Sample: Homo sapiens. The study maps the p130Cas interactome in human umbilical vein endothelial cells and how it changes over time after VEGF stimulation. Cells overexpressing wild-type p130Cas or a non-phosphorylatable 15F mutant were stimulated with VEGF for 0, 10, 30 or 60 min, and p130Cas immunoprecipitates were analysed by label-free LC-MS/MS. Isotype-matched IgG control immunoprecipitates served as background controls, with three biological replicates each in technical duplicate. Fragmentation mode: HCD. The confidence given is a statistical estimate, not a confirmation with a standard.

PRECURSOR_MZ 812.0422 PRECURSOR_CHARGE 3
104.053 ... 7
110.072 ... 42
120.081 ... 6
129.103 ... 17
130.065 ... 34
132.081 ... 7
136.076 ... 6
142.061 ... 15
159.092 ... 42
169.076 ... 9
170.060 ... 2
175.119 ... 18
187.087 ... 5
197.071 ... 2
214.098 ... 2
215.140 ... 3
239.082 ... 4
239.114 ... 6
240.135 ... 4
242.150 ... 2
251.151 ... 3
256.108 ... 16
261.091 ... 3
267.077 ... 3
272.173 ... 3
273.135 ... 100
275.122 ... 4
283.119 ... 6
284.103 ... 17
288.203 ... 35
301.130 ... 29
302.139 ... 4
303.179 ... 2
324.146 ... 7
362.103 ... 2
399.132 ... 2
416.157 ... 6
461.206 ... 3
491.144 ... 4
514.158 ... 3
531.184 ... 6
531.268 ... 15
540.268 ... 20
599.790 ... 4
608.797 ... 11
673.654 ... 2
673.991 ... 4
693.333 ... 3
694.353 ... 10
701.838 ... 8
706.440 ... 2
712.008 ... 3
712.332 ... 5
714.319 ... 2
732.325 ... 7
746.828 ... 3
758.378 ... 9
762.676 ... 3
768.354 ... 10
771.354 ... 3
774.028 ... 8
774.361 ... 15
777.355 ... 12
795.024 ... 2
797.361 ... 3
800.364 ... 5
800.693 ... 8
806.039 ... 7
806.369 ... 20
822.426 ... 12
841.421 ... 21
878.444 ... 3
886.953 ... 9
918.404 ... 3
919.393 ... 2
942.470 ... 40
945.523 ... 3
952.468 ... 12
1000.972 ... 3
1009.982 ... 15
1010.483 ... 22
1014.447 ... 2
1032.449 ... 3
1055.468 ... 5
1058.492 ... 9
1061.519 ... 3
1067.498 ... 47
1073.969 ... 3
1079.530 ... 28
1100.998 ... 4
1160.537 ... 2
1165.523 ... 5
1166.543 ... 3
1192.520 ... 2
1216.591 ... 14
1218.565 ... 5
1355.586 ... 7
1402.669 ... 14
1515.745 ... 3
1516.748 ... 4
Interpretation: NWDDMEKIWHHTFYNELR
ID confidence: almost certain, 99%
Chemical formula: C111H152N30O31S | Calculated mass: 2433.0960 Da | Error: +3.6 ppm | Stretches of unproven order: Y14-E16
Fragment matches:
104.053: imm M
110.072: imm H
120.081: imm F
136.076: imm Y
159.092: imm W
175.119: y1+
239.114: HT internal
261.091: ME internal
273.135: a2+
283.119: b2-H2O+
284.103: b2-NH3+
288.203: y2+
301.130: b2+
324.146: WH internal
362.103: DDM internal
399.132: b3-NH3+
416.157: b3+
461.206: WHH internal
491.144: DDME internal
514.158: b4-NH3+
531.184: b4+
531.268: y8-H2O++
540.268: y8++
599.790: y9-H2O++
608.797: y9++
673.654: y15+++
673.991: y15+++ 13C
694.353: y5+
701.838: y10++
746.828: b11++
758.378: y11++
774.028: y17+++
774.361: y17+++ 13C
806.039: parent-H2O+++
806.369: parent-NH3+++
822.426: y12++
841.421: y6+
886.953: y13++
942.470: y7+
952.468: y14++
1000.972: y15-H2O++
1009.982: y15++
1010.483: y15++ 13C
1032.449: b8+
1058.492: y16-H2O++
1061.519: y8-H2O+
1067.498: y16++
1073.969: b16++
1079.530: y8+
1160.537: y17++
1216.591: y9+
1355.586: b10+
1402.669: y10+
1515.745: y11+
1516.748: y11+ 13C